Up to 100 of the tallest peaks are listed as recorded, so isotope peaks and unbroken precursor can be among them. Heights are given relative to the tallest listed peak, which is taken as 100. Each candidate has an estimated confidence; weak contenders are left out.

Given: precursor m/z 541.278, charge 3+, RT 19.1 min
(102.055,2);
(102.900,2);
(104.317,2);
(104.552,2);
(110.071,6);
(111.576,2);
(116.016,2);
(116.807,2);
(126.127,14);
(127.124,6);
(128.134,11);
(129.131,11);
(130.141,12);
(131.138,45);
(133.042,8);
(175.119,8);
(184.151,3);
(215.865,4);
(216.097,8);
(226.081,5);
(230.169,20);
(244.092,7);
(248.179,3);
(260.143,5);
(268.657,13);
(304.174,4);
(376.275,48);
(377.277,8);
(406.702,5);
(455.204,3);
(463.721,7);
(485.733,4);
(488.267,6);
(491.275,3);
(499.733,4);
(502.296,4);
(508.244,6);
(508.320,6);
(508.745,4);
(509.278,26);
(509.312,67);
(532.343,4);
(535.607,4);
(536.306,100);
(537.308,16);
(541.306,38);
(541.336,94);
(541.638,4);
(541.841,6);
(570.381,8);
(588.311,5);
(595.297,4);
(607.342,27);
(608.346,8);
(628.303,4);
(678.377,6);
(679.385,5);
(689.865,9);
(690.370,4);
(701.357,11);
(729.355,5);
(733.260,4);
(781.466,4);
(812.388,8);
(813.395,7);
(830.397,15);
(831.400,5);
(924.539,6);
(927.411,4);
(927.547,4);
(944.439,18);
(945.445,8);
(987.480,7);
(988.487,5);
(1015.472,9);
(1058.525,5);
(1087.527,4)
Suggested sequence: NELRDTTNAAC[+57.0215]K[+229.1629], 99%
PTMs: carbamidomethylation on C11 and a TMT 6/10/11-plex tag on K12
Monoisotopic mass: 1620.8093 Da
Share of listed intensity explained: 60%
Bonds covered: 8 of 11
Protein match: DSBA-like thioredoxin domain-containing protein (GSTK1, A0ABI7Y9V5)
Location: 166-177
Protein's organism: Felis catus
Order not fixed by the main ion series: N1-E2, L3-D5
Fragment ions:
102.06 → immonium E
126.13 → tag reporter
127.12 → tag reporter
128.13 → tag reporter
129.13 → tag reporter
130.14 → tag reporter
131.14 → tag reporter
133.04 → immonium C(cam)
216.10 → a2
226.08 → b2-H2O
230.17 → tag ion
244.09 → b2
260.14 → y2-NH3(2+)
268.66 → y2(2+)
304.17 → y3(2+)
376.28 → y1
377.28 → y1 isotope
406.70 → b7-H2O(2+)
463.72 → b8-H2O(2+)
499.73 → b9-NH3(2+)
508.24 → b9(2+)
508.75 → b9(2+) isotope
536.31 → y2
537.31 → y2 isotope
607.34 → y3
608.35 → y3 isotope
628.30 → b5
678.38 → y4
679.39 → y4 isotope
689.87 → y10(2+)
690.37 → y10(2+) isotope
701.36 → a6
729.36 → b6
812.39 → b7-H2O
813.40 → b7-H2O isotope
830.40 → b7
831.40 → b7 isotope
927.41 → b8-NH3
944.44 → b8
945.45 → b8 isotope
987.48 → a9
988.49 → a9 isotope
1015.47 → b9

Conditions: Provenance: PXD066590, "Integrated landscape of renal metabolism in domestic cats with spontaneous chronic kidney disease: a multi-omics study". Material from Felis catus was analysed. Experimental condition: material: kidney medulla. Digest: trypsin. Measured on Orbitrap Fusion Lumos.